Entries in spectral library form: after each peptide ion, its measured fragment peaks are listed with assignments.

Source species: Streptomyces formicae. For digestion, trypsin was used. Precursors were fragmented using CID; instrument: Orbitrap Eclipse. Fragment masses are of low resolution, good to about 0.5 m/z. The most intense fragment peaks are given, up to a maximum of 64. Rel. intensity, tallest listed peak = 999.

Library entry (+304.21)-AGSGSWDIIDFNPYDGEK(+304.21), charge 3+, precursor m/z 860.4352
376.18 159 b1
451.26 435 y1
452.26 100 y1 isotope
483.20 127
483.72 97
490.21 127
497.72 124
506.81 507 y6²⁺
507.25 233
539.75 435 b8²⁺
540.31 334
540.76 81
562.24 107 y2-H2O
563.72 190 y7²⁺
564.29 172
580.35 117 y2
596.30 429 b9²⁺
596.86 270
637.41 498 y3
638.26 106 y3 isotope
653.83 166 b10²⁺
654.34 186
676.25 100
694.78 84 y9²⁺
695.35 96
727.32 219 b11²⁺
728.03 370
752.30 447 y4
753.51 111
784.32 95
784.85 140 b12²⁺
833.34 92 b13²⁺ or b6-NH3
848.93 170
850.36 75 b6
906.38 95
915.36 88 y5
938.36 79
965.43 263 b7
966.44 89 b7 isotope
994.53 113 y6-H2O
995.49 121 y6-NH3
1000.92 80 b16²⁺
1012.51 999 y6
1013.50 598 y6 isotope
1014.38 87
1056.93 97
1065.42 139
1078.53 378 b8
1079.51 259 b8 isotope
1126.56 438 y7
1127.56 281 y7 isotope
1191.64 396 b9
1192.60 352 b9 isotope
1193.58 92
1306.62 174 b10
1307.67 207
1388.58 115 y9
1389.60 146
1453.70 232 b11
1454.69 350
1455.68 111
1567.69 281 b12
1568.72 408
1569.74 182
Conf.: confident, 99%